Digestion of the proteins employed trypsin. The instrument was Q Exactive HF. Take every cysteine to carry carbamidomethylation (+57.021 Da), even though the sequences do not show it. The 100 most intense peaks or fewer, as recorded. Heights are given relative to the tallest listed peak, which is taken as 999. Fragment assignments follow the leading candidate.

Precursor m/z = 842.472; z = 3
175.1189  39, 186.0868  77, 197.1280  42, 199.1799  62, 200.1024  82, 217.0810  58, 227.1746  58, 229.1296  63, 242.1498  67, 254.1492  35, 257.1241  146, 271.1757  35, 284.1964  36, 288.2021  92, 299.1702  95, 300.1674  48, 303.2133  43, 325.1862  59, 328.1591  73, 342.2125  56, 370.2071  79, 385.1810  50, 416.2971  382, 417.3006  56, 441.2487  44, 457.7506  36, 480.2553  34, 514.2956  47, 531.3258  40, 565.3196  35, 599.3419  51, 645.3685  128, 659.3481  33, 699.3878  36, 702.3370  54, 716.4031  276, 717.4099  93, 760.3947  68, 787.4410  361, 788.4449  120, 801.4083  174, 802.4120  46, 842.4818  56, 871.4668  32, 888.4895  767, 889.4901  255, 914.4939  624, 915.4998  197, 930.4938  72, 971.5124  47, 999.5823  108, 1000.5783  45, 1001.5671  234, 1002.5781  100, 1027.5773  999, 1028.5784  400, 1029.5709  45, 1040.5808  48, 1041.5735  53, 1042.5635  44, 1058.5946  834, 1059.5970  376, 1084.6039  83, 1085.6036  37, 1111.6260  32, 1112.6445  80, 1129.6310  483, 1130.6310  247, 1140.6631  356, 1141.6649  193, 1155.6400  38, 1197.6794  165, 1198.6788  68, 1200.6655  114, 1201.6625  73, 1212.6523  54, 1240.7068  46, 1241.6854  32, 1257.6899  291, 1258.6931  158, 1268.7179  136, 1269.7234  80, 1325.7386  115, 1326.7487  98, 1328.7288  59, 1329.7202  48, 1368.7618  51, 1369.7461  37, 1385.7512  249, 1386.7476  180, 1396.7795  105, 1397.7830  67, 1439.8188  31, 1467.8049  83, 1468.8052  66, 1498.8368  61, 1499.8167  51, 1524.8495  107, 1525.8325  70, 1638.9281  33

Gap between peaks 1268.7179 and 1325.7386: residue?
The two peaks differ by 57.0207; this matches glycine (G), residue mass 57.0215.

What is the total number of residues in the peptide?
A total of 25 residues.

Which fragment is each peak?
y2: 303.2133
y3: 416.2971
y4: 531.3258
y5: 645.3685
y6: 716.4031
y7: 787.4410
y8: 888.4895
y9: 1001.5671
y10: 1058.5946
y11: 1129.6310
y11++: 565.3196
y12: 1200.6655
y13: 1257.6899
y14: 1328.7288
y15: 1385.7512
y16: 1498.8368
b2: 217.0810
b6: 702.3370
b7: 801.4083
b8: 914.4939
b8++: 457.7506
b9: 1027.5773
b9++: 514.2956
b10: 1140.6631
b11: 1197.6794
b11++: 599.3419
b12: 1268.7179
b13: 1325.7386
b14: 1396.7795
b15: 1467.8049
b16: 1524.8495
y8-NH3: 871.4668
y10-H2O: 1040.5808
y10-NH3: 1041.5735
y11-H2O: 1111.6260
a9: 999.5823
a15: 1439.8188
int(AN): 186.0868
int(LI-CO): 199.1799
int(AGA): 200.1024
int(LI): 227.1746
int(IGA): 242.1498
int(AAN): 257.1241
int(IIG): 284.1964
int(IGAG): 299.1702
y3 13C: 417.3006
y6 13C: 717.4099
y7 13C: 788.4449
b7 13C: 802.4120
y8 13C: 889.4901
b8 13C: 915.4998
a9 13C: 1000.5783
y9 13C: 1002.5781
b9 13C: 1028.5784
y10 13C: 1059.5970
y11 13C: 1130.6310
b10 13C: 1141.6649
b11 13C: 1198.6788
y12 13C: 1201.6625
y13 13C: 1258.6931
b12 13C: 1269.7234
b13 13C: 1326.7487
y15 13C: 1386.7476
b14 13C: 1397.7830
b15 13C: 1468.8052

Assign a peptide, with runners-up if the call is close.
SEITRDVLIIGAGAAGLTAANDLRK
Assignment confidence: high, 99%

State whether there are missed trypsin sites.
Yes, 2; the enzyme did not cut after R5 and R24.

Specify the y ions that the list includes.
y2, y3, y4, y5, y6, y7, y8, y9, y10, y11, y12, y13, y14, y15 and y16.